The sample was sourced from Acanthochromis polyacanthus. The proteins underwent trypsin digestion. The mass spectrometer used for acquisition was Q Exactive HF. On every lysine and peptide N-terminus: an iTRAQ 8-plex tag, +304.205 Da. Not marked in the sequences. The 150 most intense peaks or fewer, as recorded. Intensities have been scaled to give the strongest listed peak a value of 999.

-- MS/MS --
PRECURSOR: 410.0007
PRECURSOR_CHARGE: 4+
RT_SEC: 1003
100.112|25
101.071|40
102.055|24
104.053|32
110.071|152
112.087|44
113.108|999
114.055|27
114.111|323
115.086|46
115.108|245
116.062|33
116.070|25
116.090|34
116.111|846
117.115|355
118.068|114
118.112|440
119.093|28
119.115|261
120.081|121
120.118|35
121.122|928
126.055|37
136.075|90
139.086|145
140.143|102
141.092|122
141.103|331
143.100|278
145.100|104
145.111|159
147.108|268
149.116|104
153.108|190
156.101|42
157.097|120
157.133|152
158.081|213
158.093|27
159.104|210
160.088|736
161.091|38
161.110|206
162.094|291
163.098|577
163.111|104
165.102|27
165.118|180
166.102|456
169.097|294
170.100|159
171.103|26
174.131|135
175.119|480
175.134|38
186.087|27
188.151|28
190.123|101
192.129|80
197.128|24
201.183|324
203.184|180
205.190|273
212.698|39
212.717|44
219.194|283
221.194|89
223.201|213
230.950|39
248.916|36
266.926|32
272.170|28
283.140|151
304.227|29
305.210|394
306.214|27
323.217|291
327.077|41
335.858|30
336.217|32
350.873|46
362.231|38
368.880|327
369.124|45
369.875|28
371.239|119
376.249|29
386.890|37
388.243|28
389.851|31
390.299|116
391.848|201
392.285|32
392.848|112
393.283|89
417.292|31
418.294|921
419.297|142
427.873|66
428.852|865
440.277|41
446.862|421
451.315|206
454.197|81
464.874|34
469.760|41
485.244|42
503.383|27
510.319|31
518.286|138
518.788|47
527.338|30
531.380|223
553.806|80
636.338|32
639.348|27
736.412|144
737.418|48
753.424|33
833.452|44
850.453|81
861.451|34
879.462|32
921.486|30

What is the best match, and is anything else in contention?
IIAPANPERPVR
Est. probability: 0.99

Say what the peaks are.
{"102.055": "immonium E", "112.087": "immonium R-NH3", "113.108": "reporter ion", "114.111": "reporter ion", "115.108": "reporter ion", "116.111": "reporter ion", "117.115": "reporter ion", "118.112": "reporter ion", "119.115": "reporter ion", "120.118": "reporter ion", "121.122": "reporter ion", "158.093": "y1-NH3", "175.119": "y1", "305.210": "cleaved tag", "306.214": "cleaved tag 13C", "371.239": "y3", "390.299": "a1", "418.294": "b1", "419.297": "b1 13C", "469.760": "y8++", "503.383": "a2", "510.319": "y4-NH3", "518.286": "y9++", "518.788": "y9++ 13C", "527.338": "y4", "531.380": "b2", "553.806": "y10++", "639.348": "y5-NH3", "736.412": "y6-NH3", "737.418": "y6-NH3 13C", "753.424": "y6", "850.453": "y7-NH3", "921.486": "y8-NH3"}